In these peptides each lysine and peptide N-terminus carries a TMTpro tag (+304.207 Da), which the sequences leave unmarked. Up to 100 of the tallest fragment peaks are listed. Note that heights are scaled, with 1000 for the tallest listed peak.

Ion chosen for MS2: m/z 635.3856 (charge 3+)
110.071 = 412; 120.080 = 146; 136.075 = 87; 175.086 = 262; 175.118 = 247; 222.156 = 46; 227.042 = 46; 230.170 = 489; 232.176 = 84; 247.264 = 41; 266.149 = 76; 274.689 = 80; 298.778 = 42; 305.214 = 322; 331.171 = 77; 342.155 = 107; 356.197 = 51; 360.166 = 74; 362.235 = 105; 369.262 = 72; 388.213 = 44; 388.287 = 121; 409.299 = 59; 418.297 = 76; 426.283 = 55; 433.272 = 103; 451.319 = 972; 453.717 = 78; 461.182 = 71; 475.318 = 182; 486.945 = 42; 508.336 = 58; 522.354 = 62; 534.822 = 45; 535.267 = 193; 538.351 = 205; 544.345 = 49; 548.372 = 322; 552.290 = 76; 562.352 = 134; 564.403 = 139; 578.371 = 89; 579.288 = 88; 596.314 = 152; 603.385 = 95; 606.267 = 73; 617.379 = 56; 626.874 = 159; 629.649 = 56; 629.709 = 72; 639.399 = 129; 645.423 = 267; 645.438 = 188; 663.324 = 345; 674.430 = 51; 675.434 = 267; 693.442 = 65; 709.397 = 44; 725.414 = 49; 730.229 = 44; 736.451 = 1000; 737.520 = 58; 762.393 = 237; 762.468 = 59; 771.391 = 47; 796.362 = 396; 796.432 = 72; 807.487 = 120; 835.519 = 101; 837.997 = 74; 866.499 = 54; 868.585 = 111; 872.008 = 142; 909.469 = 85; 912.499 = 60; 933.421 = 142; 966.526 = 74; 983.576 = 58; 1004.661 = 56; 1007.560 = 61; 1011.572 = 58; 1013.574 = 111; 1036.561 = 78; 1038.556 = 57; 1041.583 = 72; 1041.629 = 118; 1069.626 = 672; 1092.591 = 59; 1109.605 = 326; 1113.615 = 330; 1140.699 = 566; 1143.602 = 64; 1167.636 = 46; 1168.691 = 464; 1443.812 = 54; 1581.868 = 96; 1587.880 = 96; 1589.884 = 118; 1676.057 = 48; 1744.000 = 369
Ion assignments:
451.32 → y1 +K
538.35 → y2 +S
639.40 → y3 +T
736.45 → y4 +P
835.52 → y5 +V
1167.64 → y7 +NW(diox)
737.52 → b1 +K
369.26 → b1++
426.28 → b2++ +N
1069.63 → b3 +W(diox)
1168.69 → b4 +V
1036.56 → y6-NH3
1041.63 → a3
1140.70 → a4
629.71 → precursor-NH3+++
305.21 → cleaved tag
Match: KNW(diox)VPTSK (90%)
Modifications: dioxidation on W3
Bond coverage: 7 of 7
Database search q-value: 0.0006
Protein match: Homer protein homolog 1 (Homer1, Q9Z2Y3)
Residues: 22-29
Protein's organism: Mus musculus
Order not shown by the fragments: none

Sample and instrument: The sample was sourced from Mus musculus. Conditions of this sample: strain: C57BL/6J; genotype: wild type; mixed in run: ages 6, 15, 24 and 30 months. Peptides were generated by digestion with trypsin. Instrument used: Orbitrap Fusion Lumos.